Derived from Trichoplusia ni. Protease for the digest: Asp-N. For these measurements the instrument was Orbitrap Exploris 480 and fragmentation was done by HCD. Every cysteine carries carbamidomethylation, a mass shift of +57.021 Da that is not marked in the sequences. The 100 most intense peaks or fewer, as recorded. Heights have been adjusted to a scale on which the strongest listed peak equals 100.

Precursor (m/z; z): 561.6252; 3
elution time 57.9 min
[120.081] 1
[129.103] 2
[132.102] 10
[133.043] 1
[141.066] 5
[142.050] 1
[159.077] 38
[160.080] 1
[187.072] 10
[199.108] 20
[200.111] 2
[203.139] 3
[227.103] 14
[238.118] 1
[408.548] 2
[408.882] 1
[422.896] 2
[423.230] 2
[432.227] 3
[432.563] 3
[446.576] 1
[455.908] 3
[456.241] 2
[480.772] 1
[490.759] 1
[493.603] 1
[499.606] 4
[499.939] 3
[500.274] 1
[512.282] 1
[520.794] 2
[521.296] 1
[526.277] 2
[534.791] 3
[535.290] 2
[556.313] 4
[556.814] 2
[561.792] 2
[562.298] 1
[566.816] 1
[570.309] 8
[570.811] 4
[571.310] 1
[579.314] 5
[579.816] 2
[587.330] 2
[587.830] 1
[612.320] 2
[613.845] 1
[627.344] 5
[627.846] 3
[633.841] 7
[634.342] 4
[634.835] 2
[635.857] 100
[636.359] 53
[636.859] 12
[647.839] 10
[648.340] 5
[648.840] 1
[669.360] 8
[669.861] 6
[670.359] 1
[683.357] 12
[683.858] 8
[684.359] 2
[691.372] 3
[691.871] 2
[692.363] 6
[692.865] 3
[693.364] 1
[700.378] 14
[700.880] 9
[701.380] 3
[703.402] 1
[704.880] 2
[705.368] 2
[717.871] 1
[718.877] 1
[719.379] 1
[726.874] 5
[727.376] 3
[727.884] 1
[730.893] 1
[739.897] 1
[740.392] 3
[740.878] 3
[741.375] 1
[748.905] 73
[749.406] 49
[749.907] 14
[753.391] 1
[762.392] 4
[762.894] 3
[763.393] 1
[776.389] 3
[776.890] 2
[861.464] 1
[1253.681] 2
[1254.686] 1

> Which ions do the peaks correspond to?
132.10 y1 | 133.04 imm. C(cam) | 159.08 a2 | 160.08 a2 isotope | 187.07 b2 | 199.11 internal PE-CO | 200.11 internal PE-CO isotope | 203.14 y2 | 227.10 internal PE | 499.61 y14 3+ | 499.94 y14 3+ isotope | 500.27 y14 3+ 2nd isotope | 587.33 y11 2+ | 587.83 y11 2+ isotope | 627.34 y12-NH3 2+ | 627.85 y12-NH3 2+ isotope | 635.86 y12 2+ | 636.36 y12 2+ isotope | 636.86 y12 2+ 2nd isotope | 691.37 y13-H2O 2+ | 691.87 y13-H2O 2+ isotope | 700.38 y13 2+ | 700.88 y13 2+ isotope | 701.38 y13 2+ 2nd isotope | 739.90 y14-H2O 2+ | 740.39 y14-NH3 2+ | 740.88 b14 2+ | 741.38 b14 2+ isotope | 748.91 y14 2+ | 749.41 y14 2+ isotope | 749.91 y14 2+ 2nd isotope | 762.39 y7 | 763.39 y7 isotope | 776.39 b15 2+ | 776.89 b15 2+ isotope | 861.46 y8 | 1253.68 y12-NH3 | 1254.69 y12-NH3 isotope

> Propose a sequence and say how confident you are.
DAPEPGVRVRTACAAL
Confidence: confident, 99%